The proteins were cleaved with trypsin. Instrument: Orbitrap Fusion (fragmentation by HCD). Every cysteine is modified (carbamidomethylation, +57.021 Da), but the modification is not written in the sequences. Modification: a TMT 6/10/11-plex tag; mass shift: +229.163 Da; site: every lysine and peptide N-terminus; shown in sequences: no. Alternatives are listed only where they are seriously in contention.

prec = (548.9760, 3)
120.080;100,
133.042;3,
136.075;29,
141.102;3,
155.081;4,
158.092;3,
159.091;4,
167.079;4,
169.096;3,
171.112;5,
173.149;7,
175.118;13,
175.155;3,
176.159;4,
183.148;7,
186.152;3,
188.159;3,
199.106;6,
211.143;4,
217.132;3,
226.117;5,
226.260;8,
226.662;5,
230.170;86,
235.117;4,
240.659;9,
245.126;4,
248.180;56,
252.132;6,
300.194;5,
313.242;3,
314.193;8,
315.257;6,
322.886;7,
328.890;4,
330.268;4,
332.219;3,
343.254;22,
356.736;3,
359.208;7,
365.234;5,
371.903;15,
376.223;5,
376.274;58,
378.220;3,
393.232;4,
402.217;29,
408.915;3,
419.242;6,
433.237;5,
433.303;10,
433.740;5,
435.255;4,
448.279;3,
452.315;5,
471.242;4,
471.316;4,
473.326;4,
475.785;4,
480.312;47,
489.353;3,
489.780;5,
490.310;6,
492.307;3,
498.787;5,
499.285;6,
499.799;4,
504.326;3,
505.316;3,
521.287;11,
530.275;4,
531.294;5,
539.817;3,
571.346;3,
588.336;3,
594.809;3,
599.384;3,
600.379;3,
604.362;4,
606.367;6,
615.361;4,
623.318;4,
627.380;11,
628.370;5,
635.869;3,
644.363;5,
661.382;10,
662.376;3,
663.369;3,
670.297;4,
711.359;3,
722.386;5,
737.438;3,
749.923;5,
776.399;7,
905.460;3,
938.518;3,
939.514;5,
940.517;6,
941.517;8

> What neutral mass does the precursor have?
It is 1643.906 Da, since (m/z − 1.00728) × 3 gives that value.

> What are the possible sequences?
LHFLEN(deam)GNNK
Est. probability: 99%
Other possibilities: none

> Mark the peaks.
y(1): 376.274
y(2): 490.310
y(3): 604.362
y(4): 661.382
y(5): 776.399
y(6): 905.460
b(1): 343.254
b(2): 480.312
b(2)++: 240.659
b(3): 627.380
b(3)++: 314.193
b(5)++: 435.255
b(7)++: 521.287
y(4)-NH3: 644.363
a(1): 315.257
a(2): 452.315
a(3): 599.384
Imm-F: 120.080
intact tag: 230.170

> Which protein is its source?
Kinesin-like protein KIF14 (KIF14, Q15058), residues 1396 to 1405.

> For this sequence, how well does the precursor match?
The error is +1.5 ppm, given a calculated m/z of 548.9752.

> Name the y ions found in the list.
y1, y2, y3, y4, y5 and y6.

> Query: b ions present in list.
b1, b2, b3, b5 and b7.